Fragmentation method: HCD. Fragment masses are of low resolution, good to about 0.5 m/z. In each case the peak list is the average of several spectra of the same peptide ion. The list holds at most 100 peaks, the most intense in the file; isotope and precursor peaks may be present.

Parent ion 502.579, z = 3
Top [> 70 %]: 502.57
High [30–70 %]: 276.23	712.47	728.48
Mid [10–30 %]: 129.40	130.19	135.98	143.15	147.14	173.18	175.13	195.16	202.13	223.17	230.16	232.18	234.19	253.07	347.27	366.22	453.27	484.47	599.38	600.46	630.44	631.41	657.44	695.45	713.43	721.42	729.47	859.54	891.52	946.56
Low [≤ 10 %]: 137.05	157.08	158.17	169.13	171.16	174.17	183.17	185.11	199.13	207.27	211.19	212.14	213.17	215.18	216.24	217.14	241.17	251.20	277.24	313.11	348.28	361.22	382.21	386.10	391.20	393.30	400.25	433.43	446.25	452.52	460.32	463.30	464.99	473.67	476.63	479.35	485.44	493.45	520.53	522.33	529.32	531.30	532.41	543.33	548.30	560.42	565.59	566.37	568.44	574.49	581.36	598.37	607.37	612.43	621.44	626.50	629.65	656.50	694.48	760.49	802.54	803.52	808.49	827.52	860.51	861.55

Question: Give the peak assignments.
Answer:
y1 147.14
a2 202.13
b2-H2O 212.14
y2-H2O 216.24
y2-NH3 217.14
b2 230.16
y2 234.19
y3 347.27
b4 446.25
y4 484.47
y4 M+1 485.44
y10^2 574.49
y5-H2O 581.36
y5 599.38
y5 M+1 600.46
y6 712.47
y6 M+1 713.43
y7 859.54
y7 M+1 860.51
y8 946.56

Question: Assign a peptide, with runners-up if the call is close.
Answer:
#1 TQESNSFLDHISK, probability 0.99